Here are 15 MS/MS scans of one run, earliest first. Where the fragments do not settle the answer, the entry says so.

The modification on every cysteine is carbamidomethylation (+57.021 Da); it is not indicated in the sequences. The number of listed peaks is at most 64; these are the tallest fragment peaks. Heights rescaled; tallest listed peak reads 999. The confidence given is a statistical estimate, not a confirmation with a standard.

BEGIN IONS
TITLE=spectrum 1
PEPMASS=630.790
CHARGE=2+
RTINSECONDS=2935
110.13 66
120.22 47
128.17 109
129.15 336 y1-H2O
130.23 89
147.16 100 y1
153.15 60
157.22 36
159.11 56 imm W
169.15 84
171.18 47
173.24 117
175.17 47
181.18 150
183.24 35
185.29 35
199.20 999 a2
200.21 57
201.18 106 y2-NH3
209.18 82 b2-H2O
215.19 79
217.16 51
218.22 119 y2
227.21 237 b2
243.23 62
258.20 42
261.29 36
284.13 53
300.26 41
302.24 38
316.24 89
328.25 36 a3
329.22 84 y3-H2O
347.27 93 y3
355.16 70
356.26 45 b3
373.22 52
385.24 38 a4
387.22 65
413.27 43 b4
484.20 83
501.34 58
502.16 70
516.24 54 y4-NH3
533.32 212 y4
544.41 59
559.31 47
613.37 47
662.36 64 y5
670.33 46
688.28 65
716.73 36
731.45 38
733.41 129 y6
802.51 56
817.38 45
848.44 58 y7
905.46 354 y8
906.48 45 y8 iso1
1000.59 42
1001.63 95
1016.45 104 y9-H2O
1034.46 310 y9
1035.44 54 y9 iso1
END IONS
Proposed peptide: (+42.01)-ALEGDAEWEAK
Estimated probability: 0.85
Not ruled out: something unlisted (prob. 0.15)
Backbone bonds with an ion: 9 of 10
Observed mass: 1259.565 Da

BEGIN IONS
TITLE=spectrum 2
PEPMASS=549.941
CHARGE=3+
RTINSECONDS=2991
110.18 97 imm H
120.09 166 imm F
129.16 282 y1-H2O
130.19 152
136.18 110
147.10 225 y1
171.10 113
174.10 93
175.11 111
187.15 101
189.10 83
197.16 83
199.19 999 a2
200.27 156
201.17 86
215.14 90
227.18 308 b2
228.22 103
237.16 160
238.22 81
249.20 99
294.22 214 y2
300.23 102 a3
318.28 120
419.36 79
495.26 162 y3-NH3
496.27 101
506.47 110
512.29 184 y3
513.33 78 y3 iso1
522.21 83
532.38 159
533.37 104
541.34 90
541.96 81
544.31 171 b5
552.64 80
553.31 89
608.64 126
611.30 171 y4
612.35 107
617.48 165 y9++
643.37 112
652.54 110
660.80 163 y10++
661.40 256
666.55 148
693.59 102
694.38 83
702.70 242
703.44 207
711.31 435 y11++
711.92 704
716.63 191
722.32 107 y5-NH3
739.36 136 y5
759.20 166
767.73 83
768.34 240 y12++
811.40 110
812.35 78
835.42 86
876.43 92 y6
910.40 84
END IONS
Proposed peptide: ILTSENNHQVW(+31.99)FK
Estimated probability: 0.90
Backbone bonds with an ion: 11 of 12
Observed mass: 1646.801 Da

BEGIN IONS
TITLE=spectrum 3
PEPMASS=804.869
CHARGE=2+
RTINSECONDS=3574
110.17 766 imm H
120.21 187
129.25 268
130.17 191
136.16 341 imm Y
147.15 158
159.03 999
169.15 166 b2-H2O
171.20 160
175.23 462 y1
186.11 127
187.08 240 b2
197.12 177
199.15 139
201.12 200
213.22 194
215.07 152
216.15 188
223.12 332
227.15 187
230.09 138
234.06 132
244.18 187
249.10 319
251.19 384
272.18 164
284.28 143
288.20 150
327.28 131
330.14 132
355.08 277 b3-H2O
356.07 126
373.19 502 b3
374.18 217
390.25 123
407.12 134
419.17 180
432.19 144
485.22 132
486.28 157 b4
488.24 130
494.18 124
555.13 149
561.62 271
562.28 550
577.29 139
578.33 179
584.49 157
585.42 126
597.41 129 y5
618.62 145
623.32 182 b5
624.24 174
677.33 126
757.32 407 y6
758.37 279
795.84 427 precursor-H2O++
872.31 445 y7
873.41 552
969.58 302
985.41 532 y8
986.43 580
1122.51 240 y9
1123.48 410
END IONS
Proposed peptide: EGWLHIDCSATYR at M+1
Estimated probability: 0.99
Backbone bonds with an ion: 8 of 12
Observed mass: 1607.723 Da (M+1 peak)

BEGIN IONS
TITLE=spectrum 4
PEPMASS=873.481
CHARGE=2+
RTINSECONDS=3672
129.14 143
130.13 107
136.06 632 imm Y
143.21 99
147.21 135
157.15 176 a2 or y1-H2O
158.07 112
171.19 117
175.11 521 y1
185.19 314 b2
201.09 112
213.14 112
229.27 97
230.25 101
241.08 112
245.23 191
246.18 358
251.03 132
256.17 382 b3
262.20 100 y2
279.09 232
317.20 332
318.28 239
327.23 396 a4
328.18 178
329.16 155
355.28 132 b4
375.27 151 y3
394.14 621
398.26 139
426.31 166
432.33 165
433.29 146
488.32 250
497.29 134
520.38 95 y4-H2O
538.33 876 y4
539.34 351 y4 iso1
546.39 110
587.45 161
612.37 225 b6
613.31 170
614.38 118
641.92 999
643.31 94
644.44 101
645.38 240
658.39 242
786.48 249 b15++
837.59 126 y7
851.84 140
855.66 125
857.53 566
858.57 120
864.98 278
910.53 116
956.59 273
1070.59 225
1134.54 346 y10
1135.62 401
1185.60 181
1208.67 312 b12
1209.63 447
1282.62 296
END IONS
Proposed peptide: IAAVTRPAEAIDYISR
Estimated probability: 0.99
Backbone bonds with an ion: 9 of 15
Observed mass: 1744.947 Da

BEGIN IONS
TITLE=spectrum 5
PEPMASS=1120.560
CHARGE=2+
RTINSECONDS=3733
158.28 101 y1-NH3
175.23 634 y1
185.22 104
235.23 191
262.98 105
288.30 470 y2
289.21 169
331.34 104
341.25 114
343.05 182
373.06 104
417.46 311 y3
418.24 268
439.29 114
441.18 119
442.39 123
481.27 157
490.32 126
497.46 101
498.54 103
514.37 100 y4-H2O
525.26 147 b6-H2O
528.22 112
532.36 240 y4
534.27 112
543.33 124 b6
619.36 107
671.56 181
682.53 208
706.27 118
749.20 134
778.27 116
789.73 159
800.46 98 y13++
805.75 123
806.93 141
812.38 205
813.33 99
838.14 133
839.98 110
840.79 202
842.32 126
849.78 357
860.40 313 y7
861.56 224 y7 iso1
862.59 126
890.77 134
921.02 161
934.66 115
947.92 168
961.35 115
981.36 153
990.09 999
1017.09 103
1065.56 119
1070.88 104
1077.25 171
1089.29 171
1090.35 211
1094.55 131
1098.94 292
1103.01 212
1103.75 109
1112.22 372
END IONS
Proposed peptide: TGLEAAPHLTCIDATRDELR at M+1
Estimated probability: 0.90
Backbone bonds with an ion: 7 of 19
Observed mass: 2239.105 Da (M+1 peak)

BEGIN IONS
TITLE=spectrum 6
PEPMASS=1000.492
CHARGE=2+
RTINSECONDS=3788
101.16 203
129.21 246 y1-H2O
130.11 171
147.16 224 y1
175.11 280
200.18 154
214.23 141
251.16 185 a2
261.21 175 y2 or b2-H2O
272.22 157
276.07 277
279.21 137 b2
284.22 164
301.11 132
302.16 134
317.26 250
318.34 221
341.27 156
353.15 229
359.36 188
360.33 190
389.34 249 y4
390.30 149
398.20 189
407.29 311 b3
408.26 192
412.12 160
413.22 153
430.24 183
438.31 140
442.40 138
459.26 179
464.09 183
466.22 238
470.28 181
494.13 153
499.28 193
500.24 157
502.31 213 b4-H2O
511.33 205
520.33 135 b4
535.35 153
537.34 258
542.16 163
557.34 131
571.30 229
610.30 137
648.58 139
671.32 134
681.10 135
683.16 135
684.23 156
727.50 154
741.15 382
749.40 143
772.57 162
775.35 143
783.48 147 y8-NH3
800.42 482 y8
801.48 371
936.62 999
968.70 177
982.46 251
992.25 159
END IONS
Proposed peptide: MFQLSVQDIHPGEQAGNK at M+1
Estimated probability: 0.99
Backbone bonds with an ion: 6 of 17
Observed mass: 1998.969 Da (M+1 peak)

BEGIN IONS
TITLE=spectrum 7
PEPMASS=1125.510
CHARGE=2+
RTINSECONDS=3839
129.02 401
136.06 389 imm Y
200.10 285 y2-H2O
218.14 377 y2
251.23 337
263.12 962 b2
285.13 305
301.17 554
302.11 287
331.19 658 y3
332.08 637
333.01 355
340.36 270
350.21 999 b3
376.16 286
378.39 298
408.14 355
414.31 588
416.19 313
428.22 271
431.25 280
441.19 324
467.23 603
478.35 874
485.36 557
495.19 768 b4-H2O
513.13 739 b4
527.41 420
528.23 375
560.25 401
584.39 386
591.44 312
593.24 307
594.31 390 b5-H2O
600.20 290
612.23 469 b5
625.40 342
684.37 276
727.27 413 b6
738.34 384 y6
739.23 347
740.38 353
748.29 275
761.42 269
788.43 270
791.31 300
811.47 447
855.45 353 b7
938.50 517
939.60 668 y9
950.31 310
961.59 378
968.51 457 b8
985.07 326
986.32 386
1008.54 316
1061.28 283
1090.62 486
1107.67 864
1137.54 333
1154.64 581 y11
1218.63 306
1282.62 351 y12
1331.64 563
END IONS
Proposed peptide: M(+15.99)DSYVDQLQSQGGSM(+31.99)IMLAK
Estimated probability: 0.50
Not ruled out: M(+15.99)DSYVDQLQSQGGSMIM(+31.99)LAK (prob. 0.40)
Observed mass: 2249.005 Da

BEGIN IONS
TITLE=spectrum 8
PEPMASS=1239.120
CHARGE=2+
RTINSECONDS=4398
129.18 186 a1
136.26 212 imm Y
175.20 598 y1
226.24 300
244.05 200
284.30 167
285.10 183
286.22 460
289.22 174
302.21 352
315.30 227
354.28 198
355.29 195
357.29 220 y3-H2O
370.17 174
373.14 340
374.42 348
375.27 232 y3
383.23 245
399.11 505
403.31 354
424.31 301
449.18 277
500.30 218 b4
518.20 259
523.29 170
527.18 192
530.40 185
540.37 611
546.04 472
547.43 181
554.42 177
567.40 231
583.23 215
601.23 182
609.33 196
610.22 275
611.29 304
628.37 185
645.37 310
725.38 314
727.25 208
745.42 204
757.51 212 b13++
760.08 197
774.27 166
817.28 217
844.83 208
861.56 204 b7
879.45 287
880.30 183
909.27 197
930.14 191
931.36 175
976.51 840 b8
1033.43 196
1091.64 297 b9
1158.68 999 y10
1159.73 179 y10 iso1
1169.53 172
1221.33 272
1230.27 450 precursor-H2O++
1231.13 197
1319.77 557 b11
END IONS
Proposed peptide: RIETLFTN(+0.98)DLDHGPYISETVR
Estimated probability: 0.98
Backbone bonds with an ion: 8 of 20
Observed mass: 2476.225 Da

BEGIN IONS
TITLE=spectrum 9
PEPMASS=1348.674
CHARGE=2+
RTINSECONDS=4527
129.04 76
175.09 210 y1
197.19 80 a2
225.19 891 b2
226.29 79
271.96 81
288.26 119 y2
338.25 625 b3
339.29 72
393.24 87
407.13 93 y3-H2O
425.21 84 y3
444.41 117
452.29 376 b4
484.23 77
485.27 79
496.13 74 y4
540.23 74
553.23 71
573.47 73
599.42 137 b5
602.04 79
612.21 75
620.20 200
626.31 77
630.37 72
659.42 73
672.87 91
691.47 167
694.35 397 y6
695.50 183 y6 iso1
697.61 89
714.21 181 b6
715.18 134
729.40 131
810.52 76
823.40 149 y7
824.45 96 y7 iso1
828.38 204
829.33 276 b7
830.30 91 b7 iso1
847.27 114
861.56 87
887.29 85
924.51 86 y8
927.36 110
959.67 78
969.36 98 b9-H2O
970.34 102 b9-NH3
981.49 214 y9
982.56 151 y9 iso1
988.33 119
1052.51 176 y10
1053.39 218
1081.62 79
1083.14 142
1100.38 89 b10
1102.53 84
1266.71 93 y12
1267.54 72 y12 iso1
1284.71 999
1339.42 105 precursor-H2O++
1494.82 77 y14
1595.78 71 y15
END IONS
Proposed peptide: SHINFDDGTITVETIAGTEPTAHLR at M+1
Estimated probability: 0.99
Backbone bonds with an ion: 18 of 24
Observed mass: 2695.333 Da (M+1 peak)

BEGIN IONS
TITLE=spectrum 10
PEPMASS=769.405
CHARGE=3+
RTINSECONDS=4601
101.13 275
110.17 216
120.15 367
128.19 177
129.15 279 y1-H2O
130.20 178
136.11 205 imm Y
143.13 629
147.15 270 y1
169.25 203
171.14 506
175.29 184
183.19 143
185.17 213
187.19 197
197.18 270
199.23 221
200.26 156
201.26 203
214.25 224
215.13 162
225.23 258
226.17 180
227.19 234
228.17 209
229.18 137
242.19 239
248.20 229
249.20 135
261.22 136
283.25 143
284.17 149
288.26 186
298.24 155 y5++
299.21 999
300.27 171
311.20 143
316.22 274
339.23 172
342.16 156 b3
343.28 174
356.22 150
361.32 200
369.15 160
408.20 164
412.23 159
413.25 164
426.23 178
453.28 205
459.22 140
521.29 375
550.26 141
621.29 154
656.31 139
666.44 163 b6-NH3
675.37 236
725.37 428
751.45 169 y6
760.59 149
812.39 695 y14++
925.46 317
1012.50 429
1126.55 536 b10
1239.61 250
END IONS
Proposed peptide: NLNLDLQTLTEEAVRLYGDK at M+1
Estimated probability: 0.55
Not ruled out: something unlisted (prob. 0.45)
Observed mass: 2305.193 Da (M+1 peak)

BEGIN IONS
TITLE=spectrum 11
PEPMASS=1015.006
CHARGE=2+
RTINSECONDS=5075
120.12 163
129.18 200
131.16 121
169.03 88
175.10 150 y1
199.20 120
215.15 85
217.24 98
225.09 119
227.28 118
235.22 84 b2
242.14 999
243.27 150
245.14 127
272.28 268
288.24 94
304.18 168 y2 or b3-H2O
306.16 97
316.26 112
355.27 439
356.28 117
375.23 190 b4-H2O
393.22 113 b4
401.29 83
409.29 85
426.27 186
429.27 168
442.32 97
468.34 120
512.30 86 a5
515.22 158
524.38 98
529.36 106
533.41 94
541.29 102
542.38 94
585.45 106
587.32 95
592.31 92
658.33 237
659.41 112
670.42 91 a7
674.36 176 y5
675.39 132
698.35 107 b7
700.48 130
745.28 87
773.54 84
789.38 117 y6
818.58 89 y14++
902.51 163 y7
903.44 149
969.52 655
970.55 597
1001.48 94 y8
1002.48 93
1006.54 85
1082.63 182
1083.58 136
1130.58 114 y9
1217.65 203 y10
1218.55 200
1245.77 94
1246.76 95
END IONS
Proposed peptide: FSSAFSALSEVLDNQKER at M+1
Estimated probability: 0.98
Backbone bonds with an ion: 10 of 17
Observed mass: 2027.997 Da (M+1 peak)

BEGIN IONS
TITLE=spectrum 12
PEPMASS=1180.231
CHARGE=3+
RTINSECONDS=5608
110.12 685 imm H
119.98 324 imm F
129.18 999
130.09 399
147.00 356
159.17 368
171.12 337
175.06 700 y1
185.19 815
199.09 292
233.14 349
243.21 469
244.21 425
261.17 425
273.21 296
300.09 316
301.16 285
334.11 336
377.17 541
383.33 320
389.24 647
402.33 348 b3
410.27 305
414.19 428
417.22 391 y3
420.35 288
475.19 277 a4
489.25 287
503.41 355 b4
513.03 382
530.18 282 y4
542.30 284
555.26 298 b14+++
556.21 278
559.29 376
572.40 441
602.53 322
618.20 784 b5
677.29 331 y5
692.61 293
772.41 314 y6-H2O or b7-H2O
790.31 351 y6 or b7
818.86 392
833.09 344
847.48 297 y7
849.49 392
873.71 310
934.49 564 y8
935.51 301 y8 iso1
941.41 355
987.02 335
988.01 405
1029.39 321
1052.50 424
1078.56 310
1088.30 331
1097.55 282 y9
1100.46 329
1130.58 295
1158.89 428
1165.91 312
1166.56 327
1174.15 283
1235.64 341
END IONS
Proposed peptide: KLCTDATINQAFHYYM(+15.99)VTEHYSGLFLNQR at M+2
Estimated probability: 0.85
Not ruled out: something unlisted (prob. 0.15)
Backbone bonds with an ion: 11 of 28
Taxon: Salmonella phage
Observed mass: 3537.671 Da (M+2 peak)

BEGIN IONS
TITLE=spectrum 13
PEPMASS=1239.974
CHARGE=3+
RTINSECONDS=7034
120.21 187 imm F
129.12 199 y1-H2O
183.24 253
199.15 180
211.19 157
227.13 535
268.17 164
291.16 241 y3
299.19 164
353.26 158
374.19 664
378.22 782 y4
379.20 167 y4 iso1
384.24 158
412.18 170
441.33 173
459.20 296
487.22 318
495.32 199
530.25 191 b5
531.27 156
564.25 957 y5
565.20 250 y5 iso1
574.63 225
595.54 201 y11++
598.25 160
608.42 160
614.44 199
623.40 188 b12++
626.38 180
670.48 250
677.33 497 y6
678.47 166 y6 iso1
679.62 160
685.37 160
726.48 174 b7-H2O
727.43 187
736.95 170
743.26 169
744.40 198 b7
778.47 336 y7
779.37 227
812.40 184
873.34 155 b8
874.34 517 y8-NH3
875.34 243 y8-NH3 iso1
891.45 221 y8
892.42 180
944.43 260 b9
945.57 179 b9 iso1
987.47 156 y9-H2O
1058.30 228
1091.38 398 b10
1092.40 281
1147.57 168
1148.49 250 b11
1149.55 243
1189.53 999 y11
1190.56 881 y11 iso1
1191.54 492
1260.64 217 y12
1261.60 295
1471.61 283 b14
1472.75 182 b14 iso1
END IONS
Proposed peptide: KASQN(+0.98)TIEAFGPLLPEFLGGSADLAPSNLTLWSGSK
Estimated probability: 0.65
Not ruled out: KASQ(+0.98)NTIEAFGPLLPEFLGGSADLAPSNLTLWSGSK (prob. 0.30)
Observed mass: 3716.900 Da

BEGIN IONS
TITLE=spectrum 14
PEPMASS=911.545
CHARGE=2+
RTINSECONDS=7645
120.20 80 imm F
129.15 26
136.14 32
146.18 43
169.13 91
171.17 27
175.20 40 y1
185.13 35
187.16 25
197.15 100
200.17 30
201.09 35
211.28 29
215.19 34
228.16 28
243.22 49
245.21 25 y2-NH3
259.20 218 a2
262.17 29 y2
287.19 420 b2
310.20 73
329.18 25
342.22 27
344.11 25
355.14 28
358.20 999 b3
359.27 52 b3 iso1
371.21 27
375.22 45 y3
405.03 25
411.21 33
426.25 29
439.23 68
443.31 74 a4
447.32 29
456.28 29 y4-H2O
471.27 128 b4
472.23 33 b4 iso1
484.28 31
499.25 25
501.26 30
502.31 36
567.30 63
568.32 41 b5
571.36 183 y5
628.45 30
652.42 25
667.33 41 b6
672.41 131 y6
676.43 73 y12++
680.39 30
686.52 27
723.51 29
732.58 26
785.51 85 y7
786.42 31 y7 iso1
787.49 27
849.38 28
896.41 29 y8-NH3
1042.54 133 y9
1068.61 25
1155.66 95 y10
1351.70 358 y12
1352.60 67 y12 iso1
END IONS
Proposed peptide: (+26.02)-IFALPVIEQLTPVLSR
Estimated probability: 0.90
Backbone bonds with an ion: 12 of 15
Observed mass: 1821.075 Da

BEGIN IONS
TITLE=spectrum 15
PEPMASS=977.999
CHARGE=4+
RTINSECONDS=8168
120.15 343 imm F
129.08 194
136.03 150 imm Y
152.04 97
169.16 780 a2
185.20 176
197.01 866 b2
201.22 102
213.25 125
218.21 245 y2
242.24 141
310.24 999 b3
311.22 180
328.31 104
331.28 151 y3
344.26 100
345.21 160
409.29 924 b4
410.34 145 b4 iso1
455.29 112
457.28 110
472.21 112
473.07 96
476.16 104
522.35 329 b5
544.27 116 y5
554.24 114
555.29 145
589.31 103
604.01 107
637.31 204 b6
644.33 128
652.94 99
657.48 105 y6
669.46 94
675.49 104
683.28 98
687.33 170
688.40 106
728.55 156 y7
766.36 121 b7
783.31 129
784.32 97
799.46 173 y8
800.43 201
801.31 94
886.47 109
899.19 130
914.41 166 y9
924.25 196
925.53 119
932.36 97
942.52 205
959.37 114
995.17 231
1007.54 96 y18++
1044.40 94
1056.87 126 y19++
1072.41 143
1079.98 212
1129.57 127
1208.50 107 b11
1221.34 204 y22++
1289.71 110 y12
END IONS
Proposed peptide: (+26.02)-AVIVLDENDNVIFSQLVDEITHEPDYDAALNVLKA
Estimated probability: 0.90
Backbone bonds with an ion: 18 of 34
Observed mass: 3907.967 Da

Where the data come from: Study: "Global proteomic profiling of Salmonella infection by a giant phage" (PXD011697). Sample: Salmonella phage SPN3US. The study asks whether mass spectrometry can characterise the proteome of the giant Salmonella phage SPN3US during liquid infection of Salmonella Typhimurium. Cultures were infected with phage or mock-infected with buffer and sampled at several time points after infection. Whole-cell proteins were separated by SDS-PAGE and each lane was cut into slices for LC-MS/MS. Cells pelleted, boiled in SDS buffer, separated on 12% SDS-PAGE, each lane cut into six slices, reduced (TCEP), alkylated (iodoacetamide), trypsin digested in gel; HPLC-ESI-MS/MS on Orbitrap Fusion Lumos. The sample: material: cells; medium: M9CA medium with glucose. Protease: trypsin. Spectrometer: Orbitrap Fusion Lumos. Fragment m/z values are accurate only to about 0.5.